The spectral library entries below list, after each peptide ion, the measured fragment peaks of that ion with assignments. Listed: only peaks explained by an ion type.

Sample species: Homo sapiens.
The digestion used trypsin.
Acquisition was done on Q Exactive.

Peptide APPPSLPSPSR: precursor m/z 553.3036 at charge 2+
158.092, 22 "y1-NH3"
169.097, 60 "b2"
175.119, 68 "y1"
342.178, 14 "y3-NH3"
469.256, 29 "y9++"
526.261, 12 "y5-NH3"
543.289, 50 "y5"
656.368, 11 "y6"
743.406, 21 "y7"
840.448, 64 "y8"
937.516, 100 "y9"
Match probability: 99%